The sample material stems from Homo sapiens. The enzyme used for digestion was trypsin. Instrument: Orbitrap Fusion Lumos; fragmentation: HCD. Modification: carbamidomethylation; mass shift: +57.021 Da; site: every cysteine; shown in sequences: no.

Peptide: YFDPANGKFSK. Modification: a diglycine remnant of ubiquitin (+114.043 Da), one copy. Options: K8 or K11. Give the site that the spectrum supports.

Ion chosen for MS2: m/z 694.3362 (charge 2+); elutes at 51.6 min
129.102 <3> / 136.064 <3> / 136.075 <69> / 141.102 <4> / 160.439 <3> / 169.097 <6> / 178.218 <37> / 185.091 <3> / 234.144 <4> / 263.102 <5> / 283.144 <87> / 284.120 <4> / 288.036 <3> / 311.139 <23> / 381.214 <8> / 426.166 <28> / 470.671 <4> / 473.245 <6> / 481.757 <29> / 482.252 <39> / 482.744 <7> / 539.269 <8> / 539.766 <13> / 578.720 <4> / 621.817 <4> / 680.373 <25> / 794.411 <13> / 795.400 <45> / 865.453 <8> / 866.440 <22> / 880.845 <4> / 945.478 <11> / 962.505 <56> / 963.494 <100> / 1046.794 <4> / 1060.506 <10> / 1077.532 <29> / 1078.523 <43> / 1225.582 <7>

The ion evidence from y2 at 234.144 and y3 at 381.214 matches a modified K8 and not a modification on K11. The modification resides on K8; written in full, YFDPANGK[GG]FSK.

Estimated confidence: very high
Explained peaks:
- 234.144: y2
- 381.214: y3
- 680.373: y5
- 794.411: y6
- 865.453: y7
- 962.505: y8
- 481.757: y8 2+
- 1077.532: y9
- 539.269: y9 2+
- 311.139: b2
- 426.166: b3
- 129.102: y1-H2O
- 945.478: y8-NH3
- 473.245: y8-NH3 2+
- 1060.506: y9-NH3
- 283.144: a2
- 141.102: internal PA-CO
- 169.097: internal PA
- 263.102: internal FD
- 136.075: imm. Y